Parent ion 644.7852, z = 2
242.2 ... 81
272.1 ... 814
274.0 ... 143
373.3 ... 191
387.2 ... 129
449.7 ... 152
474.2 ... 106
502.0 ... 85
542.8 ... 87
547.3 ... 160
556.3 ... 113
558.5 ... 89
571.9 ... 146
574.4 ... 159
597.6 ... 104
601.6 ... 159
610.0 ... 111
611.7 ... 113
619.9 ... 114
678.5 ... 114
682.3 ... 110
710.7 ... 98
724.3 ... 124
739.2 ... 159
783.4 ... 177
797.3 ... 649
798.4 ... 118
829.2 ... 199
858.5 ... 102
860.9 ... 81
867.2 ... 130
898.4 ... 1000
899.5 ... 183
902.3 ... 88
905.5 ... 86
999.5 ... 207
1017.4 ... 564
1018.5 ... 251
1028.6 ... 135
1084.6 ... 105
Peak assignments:
- 272.1: y2
- 387.2: y3
- 547.3: y4
- 797.3: y6
- 898.4: y7
- 449.7: y7 2+
- 1084.6: y9
- 542.8: y9 2+
- 902.3: b8
- 1017.4: b9
- 373.3: b4-H2O
- 474.2: b5-H2O
- 724.3: b7-H2O
- 999.5: b9-H2O
- 798.4: y6 M+1
- 899.5: y7 M+1
- 1018.5: b9 M+1
Proposed sequence: GFSVTYSC(cam)DPR
Posterior probability: 0.99
Modifications: carbamidomethylation on C8 | Elemental formula: C55H81N15O19S | Theoretical neutral mass: 1287.5554 Da | Intensity explained: 64% | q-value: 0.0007 | From protein: C4b-binding protein alpha chain (C4BPA, P04003) | Location: 196-206 | Organism: Homo sapiens | Neutral mass: 1287.556 Da | Cleavage: one end was not made by the enzyme

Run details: Origin (species): Homo sapiens. Proteins were subjected to digestion with trypsin. MS/MS on LTQ Orbitrap Elite, fragmentation by CID. MS2 resolution: low (0.5 m/z tolerance).